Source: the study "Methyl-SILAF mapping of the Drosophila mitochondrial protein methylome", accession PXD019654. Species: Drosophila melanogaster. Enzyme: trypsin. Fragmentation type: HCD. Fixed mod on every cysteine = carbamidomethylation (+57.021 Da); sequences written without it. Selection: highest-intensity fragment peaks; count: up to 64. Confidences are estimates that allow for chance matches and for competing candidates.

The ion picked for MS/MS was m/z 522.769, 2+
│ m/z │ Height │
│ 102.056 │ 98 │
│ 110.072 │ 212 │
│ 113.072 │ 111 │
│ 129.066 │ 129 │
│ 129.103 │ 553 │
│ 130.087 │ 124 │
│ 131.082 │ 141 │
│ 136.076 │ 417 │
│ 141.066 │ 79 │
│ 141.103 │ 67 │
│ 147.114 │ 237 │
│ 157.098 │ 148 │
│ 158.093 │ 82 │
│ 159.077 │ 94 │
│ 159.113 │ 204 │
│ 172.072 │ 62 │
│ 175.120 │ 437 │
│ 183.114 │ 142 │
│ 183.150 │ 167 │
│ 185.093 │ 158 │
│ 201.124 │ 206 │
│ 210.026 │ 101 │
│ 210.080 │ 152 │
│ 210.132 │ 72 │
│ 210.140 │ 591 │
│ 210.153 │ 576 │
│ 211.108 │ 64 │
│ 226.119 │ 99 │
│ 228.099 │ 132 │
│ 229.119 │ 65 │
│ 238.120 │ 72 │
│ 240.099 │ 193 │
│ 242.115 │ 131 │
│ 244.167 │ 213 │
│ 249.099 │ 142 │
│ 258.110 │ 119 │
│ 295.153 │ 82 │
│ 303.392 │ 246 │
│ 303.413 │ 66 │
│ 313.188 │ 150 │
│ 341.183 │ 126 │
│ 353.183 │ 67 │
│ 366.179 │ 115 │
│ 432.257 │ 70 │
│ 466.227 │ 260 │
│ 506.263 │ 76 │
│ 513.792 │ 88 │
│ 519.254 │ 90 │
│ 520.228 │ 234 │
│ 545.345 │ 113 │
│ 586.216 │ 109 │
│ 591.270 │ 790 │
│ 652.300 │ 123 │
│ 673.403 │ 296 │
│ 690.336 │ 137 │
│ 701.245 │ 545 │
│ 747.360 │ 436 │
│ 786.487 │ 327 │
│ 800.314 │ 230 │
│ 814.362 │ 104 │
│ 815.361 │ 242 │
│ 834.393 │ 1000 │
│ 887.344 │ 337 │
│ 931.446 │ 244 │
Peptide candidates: {"LPSGVAGQCR": "99%"}
Mods: only the fixed ones
Formula: C42H73N15O14S
Monoisotopic mass: 1043.5182 Da
Matched intensity: 30%
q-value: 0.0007
Taxon: Drosophila melanogaster
Precursor neutral mass: 1043.523 Da
Ion assignments: 834.393 y8, 591.270 y5, 175.120 y1, 747.360 y7, 466.227 y9^2, 931.446 y9, 520.228 y4, 183.150 a2, 690.336 y6, 242.115 internal PSG, 341.183 internal PSGV, 158.093 y1-NH3